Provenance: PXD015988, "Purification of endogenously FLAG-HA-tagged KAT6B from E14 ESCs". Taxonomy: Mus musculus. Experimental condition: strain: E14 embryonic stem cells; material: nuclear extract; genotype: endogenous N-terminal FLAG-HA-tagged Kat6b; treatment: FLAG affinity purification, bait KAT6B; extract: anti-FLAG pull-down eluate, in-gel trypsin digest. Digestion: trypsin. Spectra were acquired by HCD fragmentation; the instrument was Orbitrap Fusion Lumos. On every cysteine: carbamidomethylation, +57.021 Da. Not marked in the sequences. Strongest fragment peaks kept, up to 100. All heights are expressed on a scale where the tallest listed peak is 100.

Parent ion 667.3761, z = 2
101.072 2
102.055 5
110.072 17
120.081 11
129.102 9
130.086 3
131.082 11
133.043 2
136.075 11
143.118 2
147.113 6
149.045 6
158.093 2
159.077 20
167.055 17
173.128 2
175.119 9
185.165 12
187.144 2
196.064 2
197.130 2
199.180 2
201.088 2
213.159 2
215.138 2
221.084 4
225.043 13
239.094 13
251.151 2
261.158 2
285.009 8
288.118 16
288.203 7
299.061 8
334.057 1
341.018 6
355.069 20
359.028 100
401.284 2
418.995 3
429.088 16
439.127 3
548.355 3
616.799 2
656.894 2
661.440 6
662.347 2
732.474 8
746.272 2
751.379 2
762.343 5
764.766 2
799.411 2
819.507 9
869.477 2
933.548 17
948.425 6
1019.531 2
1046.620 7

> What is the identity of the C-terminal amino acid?
Arginine (R)

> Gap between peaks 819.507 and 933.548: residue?
Peak-to-peak difference 114.041; matches asparagine (N), residue mass 114.043.

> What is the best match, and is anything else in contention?
SAELNSALFLLR
Confidence: 0.99

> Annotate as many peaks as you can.
175.119 = y1, 288.203 = y2, 401.284 = y3, 548.355 = y4, 661.440 = y5, 732.474 = y6, 819.507 = y7, 933.548 = y8, 159.077 = b2, 288.118 = b3, 158.093 = y1-NH3, 131.082 = a2, 102.055 = Imm-E, 120.081 = Imm-F

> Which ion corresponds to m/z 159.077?
Peak at m/z 159.077, assigned b2: the first 2 residues (SA), charge 1+.

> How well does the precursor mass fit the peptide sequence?
-1.9 ppm, based on a calculated m/z of 667.3774.

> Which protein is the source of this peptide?
Nuclear receptor subfamily 0 group B member 1 (Nr0b1, Q61066), residues 428 to 439.